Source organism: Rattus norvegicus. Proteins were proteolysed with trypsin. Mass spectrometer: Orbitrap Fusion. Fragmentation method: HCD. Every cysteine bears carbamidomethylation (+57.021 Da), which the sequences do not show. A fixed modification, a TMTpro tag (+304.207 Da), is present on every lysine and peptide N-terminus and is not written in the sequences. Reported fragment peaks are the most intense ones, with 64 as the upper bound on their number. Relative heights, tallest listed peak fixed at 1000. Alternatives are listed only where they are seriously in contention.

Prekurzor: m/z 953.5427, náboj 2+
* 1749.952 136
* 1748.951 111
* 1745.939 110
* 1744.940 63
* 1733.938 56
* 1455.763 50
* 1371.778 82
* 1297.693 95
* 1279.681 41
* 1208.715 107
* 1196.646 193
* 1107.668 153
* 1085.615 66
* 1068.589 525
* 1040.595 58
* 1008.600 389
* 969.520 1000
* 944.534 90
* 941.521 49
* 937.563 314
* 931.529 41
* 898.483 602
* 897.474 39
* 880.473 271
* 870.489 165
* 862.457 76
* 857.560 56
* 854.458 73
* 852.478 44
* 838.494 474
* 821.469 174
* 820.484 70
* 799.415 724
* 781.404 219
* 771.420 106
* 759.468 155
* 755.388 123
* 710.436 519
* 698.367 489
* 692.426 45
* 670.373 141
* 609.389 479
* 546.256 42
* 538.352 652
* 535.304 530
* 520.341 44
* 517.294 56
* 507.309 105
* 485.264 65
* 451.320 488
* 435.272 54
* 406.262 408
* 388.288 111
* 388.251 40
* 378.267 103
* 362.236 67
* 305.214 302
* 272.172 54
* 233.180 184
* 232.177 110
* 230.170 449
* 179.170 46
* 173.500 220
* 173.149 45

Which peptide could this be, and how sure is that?
TEYTVAVQTASK
Confidence: very strong

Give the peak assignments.
y1 at 451.320; y2 at 538.352; y3 at 609.389; y4 at 710.436; y5 at 838.494; y6 at 937.563; y7 at 1008.600; y8 at 1107.668; y9 at 1208.715; y10 at 1371.778; b1 at 406.262; b2 at 535.304; b3 at 698.367; b4 at 799.415; b5 at 898.483; b6 at 969.520; b7 at 1068.589; b8 at 1196.646; b9 at 1297.693; b11 at 1455.763; y2-H2O at 520.341; y4-H2O at 692.426; y5-H2O at 820.484; y5-NH3 at 821.469; b2-H2O at 517.294; b4-H2O at 781.404; b5-H2O at 880.473; b9-H2O at 1279.681; a1 at 378.267; a2 at 507.309; a3 at 670.373; a4 at 771.420; a5 at 870.489; a6 at 941.521; a7 at 1040.595; precursor-H2O++ at 944.534; tag ion at 305.214